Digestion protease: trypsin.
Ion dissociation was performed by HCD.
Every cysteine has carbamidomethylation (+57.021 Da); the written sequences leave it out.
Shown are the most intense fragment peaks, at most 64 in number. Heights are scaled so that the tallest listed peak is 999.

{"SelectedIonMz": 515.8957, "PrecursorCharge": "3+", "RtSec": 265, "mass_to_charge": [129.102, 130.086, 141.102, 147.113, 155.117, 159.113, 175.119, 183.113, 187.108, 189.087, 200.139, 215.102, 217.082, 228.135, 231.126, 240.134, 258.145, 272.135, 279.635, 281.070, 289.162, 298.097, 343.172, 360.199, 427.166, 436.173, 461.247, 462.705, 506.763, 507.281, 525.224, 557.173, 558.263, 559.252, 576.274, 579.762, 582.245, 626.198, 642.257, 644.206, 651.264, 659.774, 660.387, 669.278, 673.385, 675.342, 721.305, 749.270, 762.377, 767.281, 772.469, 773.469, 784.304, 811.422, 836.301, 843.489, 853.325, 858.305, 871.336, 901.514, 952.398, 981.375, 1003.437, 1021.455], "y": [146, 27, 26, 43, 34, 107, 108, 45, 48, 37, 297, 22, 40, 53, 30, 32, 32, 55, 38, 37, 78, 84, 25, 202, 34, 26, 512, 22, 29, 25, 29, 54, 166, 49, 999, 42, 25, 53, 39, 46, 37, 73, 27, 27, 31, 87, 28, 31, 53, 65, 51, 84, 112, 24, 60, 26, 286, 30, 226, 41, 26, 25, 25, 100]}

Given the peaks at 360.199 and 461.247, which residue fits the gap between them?
The gap equals 101.048 and corresponds to threonine (T), which has a residue mass of 101.048.

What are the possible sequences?
1. NICHGSDSVDTANR | 0.99

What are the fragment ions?
159.113 (internal-SV-CO) | 175.119 (y1+) | 187.108 (internal-SV) | 189.087 (internal-DT-CO) | 200.139 (a2+) | 215.102 (internal-VD) | 217.082 (internal-DT) | 228.135 (b2+) | 231.126 (y4++) | 272.135 (y2-NH3+) | 279.635 (y5-H2O++) | 289.162 (y2+) | 298.097 (internal-CH) | 343.172 (y3-NH3+) | 360.199 (y3+) | 427.166 (b8-H2O++) | 436.173 (b8++) | 461.247 (y4+) | 525.224 (b4+) | 558.263 (y5-H2O+) | 559.252 (y5-NH3+) | 576.274 (y5+) | 579.762 (y11++) | 582.245 (b5+) | 651.264 (b6-H2O+) | 659.774 (y12++) | 669.278 (b6+) | 675.342 (y6+) | 762.377 (y7+) | 767.281 (b7-NH3+) | 784.304 (b7+) | 853.325 (b8-H2O+) | 871.336 (b8+) | 952.398 (b9-H2O+) | 1003.437 (y10-H2O+) | 1021.455 (y10+)

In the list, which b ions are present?
b2, b4, b5, b6, b7 and b8.